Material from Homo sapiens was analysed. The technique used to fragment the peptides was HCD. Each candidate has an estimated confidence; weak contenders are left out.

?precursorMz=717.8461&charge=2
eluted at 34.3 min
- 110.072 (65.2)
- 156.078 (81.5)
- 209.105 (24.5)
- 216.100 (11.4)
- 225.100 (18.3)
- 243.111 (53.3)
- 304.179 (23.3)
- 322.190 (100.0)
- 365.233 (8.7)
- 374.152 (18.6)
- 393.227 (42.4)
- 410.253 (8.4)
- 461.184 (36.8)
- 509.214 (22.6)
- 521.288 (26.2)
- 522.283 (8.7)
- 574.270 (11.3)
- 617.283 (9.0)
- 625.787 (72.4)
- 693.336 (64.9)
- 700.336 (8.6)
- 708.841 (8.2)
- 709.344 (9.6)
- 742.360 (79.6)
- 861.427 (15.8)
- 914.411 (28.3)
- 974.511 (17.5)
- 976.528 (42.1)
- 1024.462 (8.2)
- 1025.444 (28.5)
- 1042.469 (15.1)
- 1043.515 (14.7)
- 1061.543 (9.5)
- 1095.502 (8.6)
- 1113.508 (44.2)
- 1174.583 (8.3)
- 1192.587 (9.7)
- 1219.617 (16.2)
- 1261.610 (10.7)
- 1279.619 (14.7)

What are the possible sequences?
ALHAQGDPALSMSH
ID confidence: confident

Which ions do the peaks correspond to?
156.078 [y_1 +H]; 243.111 [y_2 +S]; 374.152 [y_3 +M]; 461.184 [y_4 +S]; 574.270 [y_5 +L]; 742.360 [y_7 +PA]; 914.411 [y_9 +GD]; 1042.469 [y_10 +Q]; 1113.508 [y_11 +A]; 625.787 [y_12++ +H]; 322.190 [b_3 +ALH]; 393.227 [b_4 +A]; 521.288 [b_5 +Q]; 693.336 [b_7 +GD]; 861.427 [b_9 +PA]; 974.511 [b_10 +L]; 1061.543 [b_11 +S]; 1192.587 [b_12 +M]; 1279.619 [b_13 +S]; 225.100 [y_2-H2O]; 1024.462 [y_10-H2O]; 1025.444 [y_10-NH3]; 1095.502 [y_11-H2O]; 304.179 [b_3-H2O]; 1174.583 [b_12-H2O]; 1261.610 [b_13-H2O]; 365.233 [a_4]; 708.841 [p-H2O++]; 209.105 [internal HA]; 110.072 [immonium H]; 709.344 [p-H2O++ M+1]

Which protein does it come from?
Protein farnesyltransferase subunit beta (FNTB, P49356), residues 314 to 327.

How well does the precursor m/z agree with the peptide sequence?
Theoretical m/z = 717.8434, thus error = +3.8 ppm.

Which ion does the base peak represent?
mz=322.190; ion=b_3; description=the first 3 residues (ALH), charge 1+